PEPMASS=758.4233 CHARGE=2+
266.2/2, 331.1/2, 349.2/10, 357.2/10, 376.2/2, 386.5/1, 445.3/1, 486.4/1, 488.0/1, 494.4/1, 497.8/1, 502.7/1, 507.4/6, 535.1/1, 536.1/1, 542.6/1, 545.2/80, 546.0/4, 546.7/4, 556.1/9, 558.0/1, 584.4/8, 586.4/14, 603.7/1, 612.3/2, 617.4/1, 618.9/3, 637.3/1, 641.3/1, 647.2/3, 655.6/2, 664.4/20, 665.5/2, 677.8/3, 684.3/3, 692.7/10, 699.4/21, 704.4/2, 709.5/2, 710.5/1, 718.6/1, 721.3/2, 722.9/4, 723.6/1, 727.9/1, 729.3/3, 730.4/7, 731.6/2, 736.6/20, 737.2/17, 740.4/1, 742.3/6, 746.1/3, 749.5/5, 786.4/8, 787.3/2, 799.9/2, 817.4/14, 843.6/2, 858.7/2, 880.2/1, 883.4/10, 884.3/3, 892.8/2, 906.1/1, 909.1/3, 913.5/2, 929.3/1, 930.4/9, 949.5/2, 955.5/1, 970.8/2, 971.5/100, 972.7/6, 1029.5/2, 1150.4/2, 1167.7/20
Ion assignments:
| m/z | ion |
|---|---|
| 971.5 | b8 |
| 545.2 | y5 |
| 699.4 | b5 |
| 1167.7 | b10 |
| 817.4 | y8 |
| 586.4 | b4 |
| 349.2 | y3 |
| 930.4 | y9 |
| 786.4 | b6 |
| 730.4 | y7 |
| 972.7 | b8 13C |
| 749.5 | precursor-H2O 2+ |
| 331.1 | y3-H2O |
| 787.3 | b6 13C |
| 913.5 | y9-NH3 |
| 731.6 | y7 13C |
Call: (tmt)-GVTVLSGQPVC(cam)GL (0.99)
Molecular formula: C63[13C]4H115N16[15N]O20S
Monoisotopic mass: 1514.8330 Da
Error: -0.6 ppm
Neutral mass: 1514.832 Da
Peptide ends: one end was not made by the enzyme
Order not fixed by the main ion series: G1-V4, G7-Q8, P9-V10, C11-L13

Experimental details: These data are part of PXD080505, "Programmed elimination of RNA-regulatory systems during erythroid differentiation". The study covers Homo sapiens and Mus musculus. Sorted reticulocytes lysed in urea, reduced/alkylated, chloroform-methanol precipitated, Trypsin/LysC digested, TMT labeled, pooled, basic pH reversed-phase fractionated (12 fractions), nanoLC on Accucore C18, Orbitrap Lumos/Ascend with FAIMS in SPS-MS3 mode. Recorded for this sample: material: sorted blood reticulocytes; method: TMT multiplexed, SPS-MS3 with FAIMS; fraction: BPRP fraction 08. The digest was prepared with trypsin. Peptides were fragmented with CID. Fragment m/z values are accurate only to about 0.5.